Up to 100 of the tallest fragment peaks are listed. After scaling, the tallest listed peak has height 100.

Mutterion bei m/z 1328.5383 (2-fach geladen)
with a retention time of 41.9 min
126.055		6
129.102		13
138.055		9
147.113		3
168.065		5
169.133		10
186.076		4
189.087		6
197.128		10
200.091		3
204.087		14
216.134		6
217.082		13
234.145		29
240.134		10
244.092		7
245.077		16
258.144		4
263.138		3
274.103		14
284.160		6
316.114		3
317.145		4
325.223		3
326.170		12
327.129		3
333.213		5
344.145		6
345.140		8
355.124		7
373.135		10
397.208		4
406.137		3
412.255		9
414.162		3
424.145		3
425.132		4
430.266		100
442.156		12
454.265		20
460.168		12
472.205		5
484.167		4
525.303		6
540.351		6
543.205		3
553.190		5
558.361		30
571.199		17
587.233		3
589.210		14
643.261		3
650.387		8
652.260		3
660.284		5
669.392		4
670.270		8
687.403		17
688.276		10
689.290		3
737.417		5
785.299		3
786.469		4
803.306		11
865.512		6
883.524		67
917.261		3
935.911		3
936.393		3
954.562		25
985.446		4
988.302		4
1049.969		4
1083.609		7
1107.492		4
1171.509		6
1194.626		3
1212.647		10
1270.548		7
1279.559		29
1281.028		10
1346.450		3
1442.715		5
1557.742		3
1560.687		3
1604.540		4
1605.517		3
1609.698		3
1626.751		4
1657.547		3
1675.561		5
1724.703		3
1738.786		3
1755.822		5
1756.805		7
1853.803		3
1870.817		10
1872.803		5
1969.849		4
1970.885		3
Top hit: SEGADEVDES[Phospho]DDDEEAPVEKPVSK
Certainty: 0.98
Molecular formula: C104H163N26O53P | Calculated mass: 2655.0596 Da | Matched intensity: 79% | Bond coverage: 18 of 23 | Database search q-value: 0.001 | Organism: Drosophila melanogaster
Interpreted peaks: 147.11 = y1, 234.15 = y2, 333.21 = y3, 430.27 = y4, 558.36 = y5, 687.40 = y6, 786.47 = y7, 883.52 = y8, 954.56 = y9, 1083.61 = y10, 1212.65 = y11, 217.08 = b2, 274.10 = b3, 345.14 = b4, 460.17 = b5, 589.21 = b6, 688.28 = b7, 803.31 = b8, 129.10 = y1-H2O, 216.13 = y2-H2O, 412.26 = y4-H2O, 540.35 = y5-H2O, 669.39 = y6-H2O, 865.51 = y8-H2O, 1194.63 = y11-H2O, 1626.75 = y15-H3PO4, 1870.82 = y17-H3PO4, 935.91 = y17-H3PO4(2+), 985.45 = y18-H3PO4(2+), 1049.97 = y19-H3PO4(2+), 1107.49 = y20-H3PO4(2+), 1171.51 = y22-H3PO4(2+), 327.13 = b4-H2O, 442.16 = b5-H2O, 571.20 = b6-H2O, 670.27 = b7-H2O, 785.30 = b8-H2O, 1346.45 = b13-H3PO4, 1604.54 = b15-H3PO4, 1675.56 = b16-H3PO4, 189.09 = a2, 317.15 = a4, 660.28 = a7, 1279.56 = precursor-H3PO4(2+), 169.13 = internal PV-CO, 197.13 = internal PV, 240.13 = internal EK-H2O, 244.09 = internal GAD, 245.08 = internal DE, 258.14 = internal EK, 284.16 = internal PVS, 316.11 = internal ADE, 325.22 = internal KPV, 326.17 = internal PVE, 344.15 = internal DEV, 373.14 = internal EGAD, 397.21 = internal EAPV, 454.27 = internal PVEK, 650.39 = internal PVEKPV

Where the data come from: The biological material was derived from Drosophila melanogaster. Proteins were subjected to digestion with trypsin. These are HCD spectra acquired on Q Exactive.